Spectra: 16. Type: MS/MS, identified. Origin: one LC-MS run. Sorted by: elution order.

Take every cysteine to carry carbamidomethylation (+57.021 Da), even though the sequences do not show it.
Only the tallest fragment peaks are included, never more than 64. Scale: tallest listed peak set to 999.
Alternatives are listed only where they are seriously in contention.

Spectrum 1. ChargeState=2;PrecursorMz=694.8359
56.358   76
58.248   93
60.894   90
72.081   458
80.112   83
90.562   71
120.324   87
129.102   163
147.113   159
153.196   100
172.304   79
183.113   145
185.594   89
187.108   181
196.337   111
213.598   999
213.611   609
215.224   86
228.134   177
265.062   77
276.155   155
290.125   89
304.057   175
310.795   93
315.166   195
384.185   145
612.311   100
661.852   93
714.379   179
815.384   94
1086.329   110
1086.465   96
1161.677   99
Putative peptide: AGVSSSEGPGANVEK
Confidence: 90%
Explained intensity: 29% | Source protein: NAD-specific glutamate dehydrogenase (CNAG_00879, J9VU39) | Protein's organism: Cryptococcus neoformans | Residues whose order the peaks leave open: A1-V3, S5-G8, P9-V13
Marked peaks: 147.113 [y1] | 276.155 [y2] | 714.379 [y7] | 228.134 [b3] | 315.166 [b4] | 129.102 [y1-H2O] | 384.185 [b5-H2O] | 72.081 [immonium V]

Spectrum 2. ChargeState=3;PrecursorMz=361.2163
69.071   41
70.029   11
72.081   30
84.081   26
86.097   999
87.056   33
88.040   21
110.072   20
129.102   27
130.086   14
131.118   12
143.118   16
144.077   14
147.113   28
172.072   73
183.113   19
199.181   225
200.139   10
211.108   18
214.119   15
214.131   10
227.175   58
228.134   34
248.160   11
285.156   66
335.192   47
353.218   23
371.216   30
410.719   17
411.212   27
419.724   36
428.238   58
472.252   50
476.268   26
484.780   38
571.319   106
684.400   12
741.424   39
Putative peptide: ILNGIVHSTK
Confidence: 99%
Explained intensity: 90% | Source protein: Small subunit ribosomal protein S11 (CNAG_00672, J9VHE4) | Protein's organism: Cryptococcus neoformans | Residues whose order the peaks leave open: none
Marked peaks: 147.113 [y1] | 248.160 [y2] | 335.192 [y3] | 472.252 [y4] | 571.319 [y5] | 684.400 [y6] | 741.424 [y7] | 371.216 [y7^2+] | 428.238 [y8^2+] | 484.780 [y9^2+] | 227.175 [b2] | 129.102 [y1-H2O] | 130.086 [y1-NH3] | 419.724 [y8-NH3^2+] | 476.268 [y9-NH3^2+] | 199.181 [a2] | 144.077 [internal NG-CO] | 172.072 [internal NG] | 200.139 [internal LN-CO] | 228.134 [internal LN] | 285.156 [internal LNG] | 72.081 [immonium V] | 84.081 [immonium K-NH3] | 86.097 [immonium L/I] | 87.056 [immonium N] | 110.072 [immonium H]

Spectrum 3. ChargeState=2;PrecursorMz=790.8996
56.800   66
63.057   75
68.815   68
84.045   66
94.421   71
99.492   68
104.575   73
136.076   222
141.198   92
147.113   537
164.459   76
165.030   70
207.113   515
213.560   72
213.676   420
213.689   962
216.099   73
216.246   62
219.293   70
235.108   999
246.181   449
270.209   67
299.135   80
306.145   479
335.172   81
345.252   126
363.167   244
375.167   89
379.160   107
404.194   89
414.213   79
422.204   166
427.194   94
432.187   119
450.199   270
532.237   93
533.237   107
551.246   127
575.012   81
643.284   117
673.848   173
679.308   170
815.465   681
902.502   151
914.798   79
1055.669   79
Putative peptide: AYAGSTQSPGTNTVVK
Confidence: 99%
Explained intensity: 65% | Source protein: hydroxyacylglutathione hydrolase (CNAG_01128, J9VL99) | Protein's organism: Cryptococcus neoformans | Residues whose order the peaks leave open: A1-Y2, P9-T13
Marked peaks: 147.113 [y1] | 246.181 [y2] | 345.252 [y3] | 815.465 [y8] | 902.502 [y9] | 673.848 [y14^2+] | 235.108 [b2] | 306.145 [b3] | 363.167 [b4] | 450.199 [b5] | 551.246 [b6] | 679.308 [b7] | 432.187 [b5-H2O] | 533.237 [b6-H2O] | 207.113 [a2] | 335.172 [a4] | 422.204 [a5] | 216.099 [internal QS] | 379.160 [internal YAGS] | 84.045 [immonium Q-NH3] | 136.076 [immonium Y]

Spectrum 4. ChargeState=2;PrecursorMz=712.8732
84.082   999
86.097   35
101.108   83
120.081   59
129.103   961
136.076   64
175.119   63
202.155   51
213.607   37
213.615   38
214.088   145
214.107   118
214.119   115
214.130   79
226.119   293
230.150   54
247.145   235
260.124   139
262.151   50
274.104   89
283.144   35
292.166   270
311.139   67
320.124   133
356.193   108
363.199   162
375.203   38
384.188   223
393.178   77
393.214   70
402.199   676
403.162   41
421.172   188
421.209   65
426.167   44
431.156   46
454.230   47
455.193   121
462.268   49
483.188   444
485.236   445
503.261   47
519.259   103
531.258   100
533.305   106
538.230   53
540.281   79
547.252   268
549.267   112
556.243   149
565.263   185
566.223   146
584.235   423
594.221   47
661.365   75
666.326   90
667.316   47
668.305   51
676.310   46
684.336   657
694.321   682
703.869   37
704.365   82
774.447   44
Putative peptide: KYEETLQAVTSR
Confidence: 90%
Explained intensity: 21% | Source protein: aldehyde dehydrogenase (NAD(+)) (CNAG_00735, J9VME7) | Protein's organism: Cryptococcus neoformans | Residues whose order the peaks leave open: K1-Y2, E4-T5
Marked peaks: 175.119 [y1] | 262.151 [y2] | 363.199 [y3] | 462.268 [y4] | 533.305 [y5] | 661.365 [y6] | 774.447 [y7] | 292.166 [b2] | 421.209 [b3] | 101.108 [a1] | 393.214 [a3] | 703.869 [parent-H2O^2+] | 704.365 [parent-NH3^2+] | 84.082 [immonium K-NH3] | 86.097 [immonium L/I] | 136.076 [immonium Y]

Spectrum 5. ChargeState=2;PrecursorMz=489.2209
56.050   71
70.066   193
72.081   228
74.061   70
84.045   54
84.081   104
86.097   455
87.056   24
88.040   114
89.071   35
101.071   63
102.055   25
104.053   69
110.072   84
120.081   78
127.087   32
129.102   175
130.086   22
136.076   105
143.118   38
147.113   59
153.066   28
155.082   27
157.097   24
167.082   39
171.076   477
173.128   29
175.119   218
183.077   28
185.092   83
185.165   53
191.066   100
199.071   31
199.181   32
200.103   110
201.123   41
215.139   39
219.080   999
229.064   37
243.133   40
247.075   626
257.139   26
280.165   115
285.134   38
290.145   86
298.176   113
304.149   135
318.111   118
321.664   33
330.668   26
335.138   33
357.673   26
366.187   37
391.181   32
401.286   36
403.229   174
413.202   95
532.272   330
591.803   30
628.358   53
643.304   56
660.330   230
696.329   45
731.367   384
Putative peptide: DMAQELDR
Confidence: 99%
Explained intensity: 59% | Source protein: Glutamate decarboxylase (CNAG_05260, J9VJW5) | Protein's organism: Cryptococcus neoformans | Residues whose order the peaks leave open: D1-M2
Marked peaks: 175.119 [y1] | 290.145 [y2] | 403.229 [y3] | 532.272 [y4] | 660.330 [y5] | 330.668 [y5^2+] | 731.367 [y6] | 366.187 [y6^2+] | 247.075 [b2] | 318.111 [b3] | 643.304 [y5-NH3] | 321.664 [y5-H2O^2+] | 357.673 [y6-NH3^2+] | 229.064 [b2-H2O] | 88.040 [a1] | 219.080 [a2] | 200.103 [internal AQ] | 215.139 [internal EL-CO] | 243.133 [internal EL] | 84.045 [immonium E-H2O] | 86.097 [immonium L/I] | 101.071 [immonium Q] | 102.055 [immonium E] | 104.053 [immonium M]

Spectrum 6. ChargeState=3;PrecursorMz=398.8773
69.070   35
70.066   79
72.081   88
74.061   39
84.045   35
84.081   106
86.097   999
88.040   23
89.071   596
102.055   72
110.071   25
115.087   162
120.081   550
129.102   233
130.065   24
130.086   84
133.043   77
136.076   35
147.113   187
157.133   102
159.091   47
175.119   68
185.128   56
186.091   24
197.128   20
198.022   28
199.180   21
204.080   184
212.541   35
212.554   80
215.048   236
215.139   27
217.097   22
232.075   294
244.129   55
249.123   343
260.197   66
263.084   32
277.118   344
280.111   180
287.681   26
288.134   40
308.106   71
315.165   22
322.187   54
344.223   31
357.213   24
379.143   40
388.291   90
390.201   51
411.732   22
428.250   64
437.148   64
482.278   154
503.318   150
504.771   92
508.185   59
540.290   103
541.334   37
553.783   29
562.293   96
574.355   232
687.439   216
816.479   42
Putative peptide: ACFELADKIK
Confidence: 99%
Explained intensity: 73% | Source protein: Glucose and ribitol dehydrogenase (CNAG_00984, J9VLN0) | Protein's organism: Cryptococcus neoformans | Residues whose order the peaks leave open: none
Marked peaks: 147.113 [y1] | 74.061 [y1^2+] | 260.197 [y2] | 388.291 [y3] | 503.318 [y4] | 574.355 [y5] | 287.681 [y5^2+] | 687.439 [y6] | 344.223 [y6^2+] | 816.479 [y7] | 482.278 [y8^2+] | 562.293 [y9^2+] | 232.075 [b2] | 379.143 [b3] | 508.185 [b4] | 129.102 [y1-H2O] | 130.086 [y1-NH3] | 553.783 [y9-NH3^2+] | 204.080 [a2] | 157.133 [internal LA-CO] | 185.128 [internal LA] | 244.129 [internal DK] | 249.123 [internal FE-CO] | 277.118 [internal FE] | 280.111 [internal CF-CO] | 308.106 [internal CF] | 315.165 [internal ADK] | 357.213 [internal DKI] | 390.201 [internal FEL] | 428.250 [internal LADK] | 437.148 [internal CFE] | 84.045 [immonium E-H2O] | 84.081 [immonium K-NH3] | 86.097 [immonium L/I] | 88.040 [immonium D] | 102.055 [immonium E] | 120.081 [immonium F] | 133.043 [immonium C(cam)]

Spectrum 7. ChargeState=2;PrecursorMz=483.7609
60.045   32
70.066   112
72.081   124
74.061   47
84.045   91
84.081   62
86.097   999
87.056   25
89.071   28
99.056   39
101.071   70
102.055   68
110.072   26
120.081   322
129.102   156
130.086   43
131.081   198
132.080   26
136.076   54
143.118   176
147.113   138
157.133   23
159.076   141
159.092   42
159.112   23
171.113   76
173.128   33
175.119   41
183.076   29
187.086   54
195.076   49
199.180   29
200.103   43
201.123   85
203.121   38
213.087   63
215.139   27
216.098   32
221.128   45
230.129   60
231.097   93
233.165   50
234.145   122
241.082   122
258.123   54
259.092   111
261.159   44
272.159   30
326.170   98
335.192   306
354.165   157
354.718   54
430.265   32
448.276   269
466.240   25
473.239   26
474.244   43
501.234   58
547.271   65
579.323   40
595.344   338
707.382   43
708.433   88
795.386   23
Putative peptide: EEIFLTSK
Confidence: 99%
Explained intensity: 63% | Source protein: Aldo-keto reductase (CNAG_07801, J9VRB4) | Protein's organism: Cryptococcus neoformans | Residues whose order the peaks leave open: none
Marked peaks: 147.113 [y1] | 234.145 [y2] | 335.192 [y3] | 448.276 [y4] | 595.344 [y5] | 708.433 [y6] | 354.718 [y6^2+] | 259.092 [b2] | 129.102 [y1-H2O] | 130.086 [y1-NH3] | 430.265 [y4-H2O] | 241.082 [b2-H2O] | 354.165 [b3-H2O] | 501.234 [b4-H2O] | 102.055 [a1] | 231.097 [a2] | 215.139 [internal LT] | 233.165 [internal IF-CO] | 261.159 [internal IF] | 60.045 [immonium S] | 74.061 [immonium T] | 84.045 [immonium E-H2O] | 84.081 [immonium K-NH3] | 86.097 [immonium L/I] | 120.081 [immonium F]

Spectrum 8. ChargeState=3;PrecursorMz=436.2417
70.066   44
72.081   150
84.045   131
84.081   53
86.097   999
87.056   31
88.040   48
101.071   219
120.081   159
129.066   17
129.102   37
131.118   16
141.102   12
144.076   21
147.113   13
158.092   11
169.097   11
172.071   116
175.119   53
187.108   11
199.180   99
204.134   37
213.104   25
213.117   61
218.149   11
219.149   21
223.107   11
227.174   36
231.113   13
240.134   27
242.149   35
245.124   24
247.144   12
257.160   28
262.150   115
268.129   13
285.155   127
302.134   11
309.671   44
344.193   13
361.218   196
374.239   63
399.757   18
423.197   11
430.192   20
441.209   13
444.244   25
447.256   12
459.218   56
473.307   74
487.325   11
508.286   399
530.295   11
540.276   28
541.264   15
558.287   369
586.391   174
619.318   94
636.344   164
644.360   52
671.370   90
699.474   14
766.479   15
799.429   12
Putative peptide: KQSDVLQFVSR
Confidence: 99%
Explained intensity: 75% | Source protein: Ribosomal protein L15 (CNAG_01486, J9VTA9) | Protein's organism: Cryptococcus neoformans | Residues whose order the peaks leave open: K1-Q2
Marked peaks: 175.119 [y1] | 262.150 [y2] | 361.218 [y3] | 508.286 [y4] | 636.344 [y5] | 257.160 [b2] | 344.193 [b3] | 459.218 [b4] | 558.287 [b5] | 671.370 [b6] | 799.429 [b7] | 158.092 [y1-NH3] | 245.124 [y2-NH3] | 619.318 [y5-NH3] | 309.671 [y5-H2O^2+] | 240.134 [b2-NH3] | 120.081 [b2-H2O^2+] | 441.209 [b4-H2O] | 540.276 [b5-H2O] | 541.264 [b5-NH3] | 530.295 [a5] | 169.097 [internal VS-H2O] | 187.108 [internal VS] | 219.149 [internal FV-CO] | 242.149 [internal LQ] | 247.144 [internal FV] | 302.134 [internal SDV] | 430.192 [internal QSDV] | 72.081 [immonium V] | 84.045 [immonium Q-NH3] | 84.081 [immonium K-NH3] | 86.097 [immonium L/I] | 88.040 [immonium D] | 101.071 [immonium Q]
Likely co-fragmented peptide: NGIIVGIGK, 2+, precursor 435.77. Ions: 147.113 [y1] | 172.071 [b2] | 204.134 [y2] | 285.155 [b3] | 374.239 [y4] | 473.307 [y5] | 586.391 [y6] | 699.474 [y7]

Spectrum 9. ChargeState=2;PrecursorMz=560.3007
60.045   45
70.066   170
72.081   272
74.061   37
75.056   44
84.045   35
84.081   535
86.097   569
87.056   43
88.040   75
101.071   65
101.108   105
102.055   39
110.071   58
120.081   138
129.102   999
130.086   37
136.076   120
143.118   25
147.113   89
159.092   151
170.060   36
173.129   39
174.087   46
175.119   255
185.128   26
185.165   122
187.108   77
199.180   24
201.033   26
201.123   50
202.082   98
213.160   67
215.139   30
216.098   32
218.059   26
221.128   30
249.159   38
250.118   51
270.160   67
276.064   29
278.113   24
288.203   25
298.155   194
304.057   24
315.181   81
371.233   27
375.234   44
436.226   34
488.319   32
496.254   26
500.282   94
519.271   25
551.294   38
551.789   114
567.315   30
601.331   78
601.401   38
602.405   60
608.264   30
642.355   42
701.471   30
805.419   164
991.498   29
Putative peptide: KWGFTPLDR
Confidence: 99%
Explained intensity: 47% | Source protein: Large subunit ribosomal protein L10-like (CNAG_03739, J9VKV8) | Protein's organism: Cryptococcus neoformans | Residues whose order the peaks leave open: G3-F4, P6-D8
Marked peaks: 175.119 [y1] | 500.282 [y4] | 601.331 [y5] | 805.419 [y7] | 991.498 [y8] | 496.254 [y8^2+] | 315.181 [b2] | 519.271 [b4] | 298.155 [b2-NH3] | 101.108 [a1] | 551.294 [parent-H2O^2+] | 551.789 [parent-NH3^2+] | 70.066 [immonium P] | 74.061 [immonium T] | 84.081 [immonium K-NH3] | 86.097 [immonium L/I] | 88.040 [immonium D] | 120.081 [immonium F] | 159.092 [immonium W]

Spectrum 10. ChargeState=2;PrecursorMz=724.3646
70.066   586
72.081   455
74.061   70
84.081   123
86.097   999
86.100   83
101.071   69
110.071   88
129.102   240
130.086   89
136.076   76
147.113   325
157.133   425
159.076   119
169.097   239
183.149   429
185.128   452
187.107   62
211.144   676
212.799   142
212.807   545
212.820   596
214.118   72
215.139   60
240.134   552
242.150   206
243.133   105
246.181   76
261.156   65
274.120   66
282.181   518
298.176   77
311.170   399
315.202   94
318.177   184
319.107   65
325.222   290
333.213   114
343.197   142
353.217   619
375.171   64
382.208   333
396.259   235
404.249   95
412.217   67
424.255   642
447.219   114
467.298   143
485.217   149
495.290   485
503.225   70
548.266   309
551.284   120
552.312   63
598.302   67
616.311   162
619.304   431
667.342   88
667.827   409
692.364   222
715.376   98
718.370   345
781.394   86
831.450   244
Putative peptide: LPAAAAGDMVM(+15.99)ASVK
Confidence: 95%
Explained intensity: 69% | Source protein: Large subunit ribosomal protein L23 (CNAG_01976, J9W225) | Protein's organism: Cryptococcus neoformans | Residues whose order the peaks leave open: M9-V10
Marked peaks: 147.113 [y1] | 246.181 [y2] | 333.213 [y3] | 404.249 [y4] | 551.284 [y5] | 781.394 [y7] | 548.266 [y11^2+] | 619.304 [y13^2+] | 667.827 [y14^2+] | 211.144 [b2] | 282.181 [b3] | 353.217 [b4] | 424.255 [b5] | 495.290 [b6] | 552.312 [b7] | 667.342 [b8] | 129.102 [y1-H2O] | 130.086 [y1-NH3] | 315.202 [y3-H2O] | 183.149 [a2] | 325.222 [a4] | 396.259 [a5] | 467.298 [a6] | 692.364 [parent-CH4SO^2+] | 159.076 [internal AS] | 169.097 [internal PA] | 187.107 [internal SV] | 214.118 [internal AAA] | 240.134 [internal PAA] | 311.170 [internal PAAA] | 382.208 [internal PAAAA] | 70.066 [immonium P] | 72.081 [immonium V] | 84.081 [immonium K-NH3] | 86.097 [immonium L/I]
Likely co-fragmented peptide: LAGTCIIVATEGNK, 2+, precursor 723.88. Ions: 185.128 [b2] | 242.150 [b3] | 261.156 [y2] | 318.177 [y3] | 343.197 [b4] | 447.219 [y4] | 503.225 [b5] | 616.311 [b6] | 718.370 [y7] | 831.450 [y8]

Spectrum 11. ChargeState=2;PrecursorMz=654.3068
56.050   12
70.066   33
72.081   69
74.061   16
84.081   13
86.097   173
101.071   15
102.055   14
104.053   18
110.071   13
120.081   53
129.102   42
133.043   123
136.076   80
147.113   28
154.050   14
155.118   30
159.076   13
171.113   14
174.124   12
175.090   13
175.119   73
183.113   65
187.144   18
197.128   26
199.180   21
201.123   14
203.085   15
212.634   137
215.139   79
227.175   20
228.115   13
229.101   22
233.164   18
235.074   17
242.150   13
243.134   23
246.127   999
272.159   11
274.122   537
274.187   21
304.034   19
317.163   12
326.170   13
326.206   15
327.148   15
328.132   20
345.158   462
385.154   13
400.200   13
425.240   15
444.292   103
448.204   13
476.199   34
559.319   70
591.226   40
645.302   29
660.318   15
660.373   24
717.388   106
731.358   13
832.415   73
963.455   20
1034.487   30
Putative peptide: CIAMDGTDGLVR
Confidence: 99%
Explained intensity: 76% | Source protein: ATP synthase subunit beta (CNAG_05918, J9VPP7) | Protein's organism: Cryptococcus neoformans | Residues whose order the peaks leave open: C1-I2, G9-L10
Marked peaks: 175.119 [y1] | 274.187 [y2] | 444.292 [y4] | 559.319 [y5] | 660.373 [y6] | 717.388 [y7] | 832.415 [y8] | 963.455 [y9] | 1034.487 [y10] | 274.122 [b2] | 345.158 [b3] | 476.199 [b4] | 591.226 [b5] | 327.148 [b3-H2O] | 133.043 [a1] | 246.127 [a2] | 317.163 [a3] | 448.204 [a4] | 645.302 [parent-H2O^2+] | 159.076 [internal GT] | 171.113 [internal GL] | 175.090 [internal AM-CO] | 203.085 [internal AM] | 72.081 [immonium V] | 74.061 [immonium T] | 86.097 [immonium L/I] | 104.053 [immonium M]

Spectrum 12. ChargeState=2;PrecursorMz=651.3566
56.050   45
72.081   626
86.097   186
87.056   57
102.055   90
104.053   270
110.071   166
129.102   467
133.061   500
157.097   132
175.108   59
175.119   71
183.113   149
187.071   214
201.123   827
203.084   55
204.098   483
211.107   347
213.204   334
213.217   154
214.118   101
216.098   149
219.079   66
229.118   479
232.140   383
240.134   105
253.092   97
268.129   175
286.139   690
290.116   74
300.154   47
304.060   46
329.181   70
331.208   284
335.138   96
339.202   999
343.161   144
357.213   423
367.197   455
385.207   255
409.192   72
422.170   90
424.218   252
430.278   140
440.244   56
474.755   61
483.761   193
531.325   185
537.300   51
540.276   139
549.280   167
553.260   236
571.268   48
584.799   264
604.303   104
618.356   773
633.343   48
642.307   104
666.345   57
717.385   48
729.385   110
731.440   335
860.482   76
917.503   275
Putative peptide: EVGVGEISTVVGR
Confidence: 99%
Explained intensity: 62% | Source protein: 2,3-bisphosphoglycerate-independent phosphoglycerate mutase (CNAG_06900, J9VL33) | Protein's organism: Cryptococcus neoformans | Residues whose order the peaks leave open: E1-V2
Marked peaks: 175.119 [y1] | 232.140 [y2] | 331.208 [y3] | 430.278 [y4] | 531.325 [y5] | 618.356 [y6] | 731.440 [y7] | 860.482 [y8] | 917.503 [y9] | 537.300 [y11^2+] | 229.118 [b2] | 286.139 [b3] | 385.207 [b4] | 571.268 [b6] | 211.107 [b2-H2O] | 268.129 [b3-H2O] | 367.197 [b4-H2O] | 424.218 [b5-H2O] | 553.260 [b6-H2O] | 666.345 [b7-H2O] | 102.055 [a1] | 201.123 [a2] | 357.213 [a4] | 129.102 [internal VG-CO] | 157.097 [internal VG] | 187.071 [internal GE] | 214.118 [internal GVG] | 300.154 [internal GEI] | 343.161 [internal GVGE] | 72.081 [immonium V] | 86.097 [immonium L/I]

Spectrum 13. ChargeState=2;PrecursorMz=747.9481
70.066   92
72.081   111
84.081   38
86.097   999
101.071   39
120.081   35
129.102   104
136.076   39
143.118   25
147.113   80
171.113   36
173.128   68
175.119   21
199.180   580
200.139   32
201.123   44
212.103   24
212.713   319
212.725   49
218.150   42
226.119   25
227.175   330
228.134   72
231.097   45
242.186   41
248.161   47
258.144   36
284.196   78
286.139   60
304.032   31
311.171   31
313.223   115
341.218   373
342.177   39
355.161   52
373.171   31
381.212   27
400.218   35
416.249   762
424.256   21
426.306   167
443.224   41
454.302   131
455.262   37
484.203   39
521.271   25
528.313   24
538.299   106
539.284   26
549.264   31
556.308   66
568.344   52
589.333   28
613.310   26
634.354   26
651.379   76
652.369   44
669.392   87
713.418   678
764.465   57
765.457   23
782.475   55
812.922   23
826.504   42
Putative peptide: IIGGINTIPSIPATK
Confidence: 99%
Explained intensity: 76% | Source protein: Pim1 protein RNA transporter 2 (CNAG_06545, J9VVU6) | Protein's organism: Cryptococcus neoformans | Residues whose order the peaks leave open: P9-I11, P12-A13
Marked peaks: 147.113 [y1] | 248.161 [y2] | 416.249 [y4] | 713.418 [y7] | 826.504 [y8] | 227.175 [b2] | 284.196 [b3] | 341.218 [b4] | 454.302 [b5] | 568.344 [b6] | 669.392 [b7] | 782.475 [b8] | 129.102 [y1-H2O] | 651.379 [b7-H2O] | 652.369 [b7-NH3] | 764.465 [b8-H2O] | 199.180 [a2] | 313.223 [a4] | 426.306 [a5] | 143.118 [internal IG-CO] | 171.113 [internal IG] | 173.128 [internal SI-CO] | 200.139 [internal IN-CO] | 201.123 [internal SI] | 228.134 [internal IN] | 342.177 [internal GGIN] | 70.066 [immonium P] | 84.081 [immonium K-NH3] | 86.097 [immonium L/I]

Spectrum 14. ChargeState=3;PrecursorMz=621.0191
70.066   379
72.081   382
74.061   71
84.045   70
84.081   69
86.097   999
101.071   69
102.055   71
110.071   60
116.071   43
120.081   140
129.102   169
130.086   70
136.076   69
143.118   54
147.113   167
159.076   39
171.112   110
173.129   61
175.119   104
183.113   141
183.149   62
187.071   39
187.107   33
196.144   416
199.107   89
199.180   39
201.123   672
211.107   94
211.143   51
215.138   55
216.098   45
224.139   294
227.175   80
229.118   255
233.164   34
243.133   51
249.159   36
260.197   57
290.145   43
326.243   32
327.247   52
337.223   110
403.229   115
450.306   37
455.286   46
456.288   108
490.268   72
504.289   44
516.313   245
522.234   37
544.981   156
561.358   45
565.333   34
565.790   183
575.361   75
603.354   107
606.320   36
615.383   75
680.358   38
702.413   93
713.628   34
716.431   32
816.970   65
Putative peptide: EVPTYKLISQSVLIDR
Confidence: 90%
Explained intensity: 62% | Source protein: 40S ribosomal protein S25 (CNAG_02359, J9VUU8) | Protein's organism: Cryptococcus neoformans | Residues whose order the peaks leave open: E1-V2, P3-Q10
Marked peaks: 175.119 [y1] | 290.145 [y2] | 403.229 [y3] | 516.313 [y4] | 615.383 [y5] | 702.413 [y6] | 816.970 [y14^2+] | 544.981 [y14^3+] | 229.118 [b2] | 211.107 [b2-H2O] | 102.055 [a1] | 201.123 [a2] | 171.112 [internal PT-CO] | 187.107 [internal SV] | 199.107 [internal PT] | 199.180 [internal LI-CO] | 216.098 [internal SQ] | 227.175 [internal LI] | 326.243 [internal VLI] | 490.268 [internal PTYK] | 603.354 [internal PTYKL] | 716.431 [internal PTYKLI] | 70.066 [immonium P] | 72.081 [immonium V] | 74.061 [immonium T] | 84.045 [immonium E-H2O] | 84.081 [immonium K-NH3] | 86.097 [immonium L/I] | 101.071 [immonium Q] | 136.076 [immonium Y]

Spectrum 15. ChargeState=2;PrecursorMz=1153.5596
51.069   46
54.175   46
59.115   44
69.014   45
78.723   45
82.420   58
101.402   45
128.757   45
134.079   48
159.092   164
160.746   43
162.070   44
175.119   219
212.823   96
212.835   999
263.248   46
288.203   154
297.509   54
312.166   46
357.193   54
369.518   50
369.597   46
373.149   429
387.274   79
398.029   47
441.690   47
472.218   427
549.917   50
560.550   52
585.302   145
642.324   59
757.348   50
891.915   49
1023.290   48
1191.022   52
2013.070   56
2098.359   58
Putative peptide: DAWVLGGSDPNSGTASQFEVIR
Confidence: 90%
Explained intensity: 42% | Source protein: Membrane protein (CNAG_00309, J9VEK1) | Protein's organism: Cryptococcus neoformans | Residues whose order the peaks leave open: D1-W3, G7-E19
Marked peaks: 175.119 [y1] | 288.203 [y2] | 387.274 [y3] | 373.149 [b3] | 472.218 [b4] | 585.302 [b5] | 642.324 [b6] | 357.193 [internal AWV] | 159.092 [immonium W]

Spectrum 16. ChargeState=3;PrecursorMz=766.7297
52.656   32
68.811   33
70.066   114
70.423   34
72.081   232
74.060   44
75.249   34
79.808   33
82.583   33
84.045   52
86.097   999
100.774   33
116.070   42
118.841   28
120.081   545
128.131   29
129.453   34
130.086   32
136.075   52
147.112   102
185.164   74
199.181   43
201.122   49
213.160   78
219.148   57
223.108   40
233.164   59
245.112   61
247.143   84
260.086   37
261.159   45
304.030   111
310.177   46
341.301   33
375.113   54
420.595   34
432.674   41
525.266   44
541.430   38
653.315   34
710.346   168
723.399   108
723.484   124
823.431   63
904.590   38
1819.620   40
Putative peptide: LVLCELIDSGDLFLGQNTYK
Confidence: 90%
Explained intensity: 66% | Source protein: Phosphotransferase (CNAG_05480, J9VWU8) | Protein's organism: Cryptococcus neoformans | Residues whose order the peaks leave open: L1-V2, L3-F13, G15-Q16, N17-T18
Marked peaks: 147.112 [y1] | 74.060 [y1^2+] | 310.177 [y2] | 525.266 [y4] | 710.346 [y6] | 823.431 [y7] | 213.160 [b2] | 130.086 [y1-NH3] | 185.164 [a2] | 233.164 [internal LF-CO] | 260.086 [internal DSG] | 261.159 [internal LF] | 375.113 [internal DSGD] | 72.081 [immonium V] | 84.045 [immonium E-H2O] | 86.097 [immonium L/I] | 120.081 [immonium F] | 136.075 [immonium Y]

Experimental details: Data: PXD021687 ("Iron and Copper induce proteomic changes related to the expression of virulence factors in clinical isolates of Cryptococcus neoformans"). The biological source of the sample is Cryptococcus neoformans VNI. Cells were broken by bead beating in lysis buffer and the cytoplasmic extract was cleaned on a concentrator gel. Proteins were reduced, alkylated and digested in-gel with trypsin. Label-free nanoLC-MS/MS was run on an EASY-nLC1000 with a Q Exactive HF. Conditions of this sample: strain: clinical isolate 2807 (VNI); material: cytoplasmic protein extract of yeast cells; medium: minimal medium. For digestion, trypsin was used. Spectra were acquired on Q Exactive HF.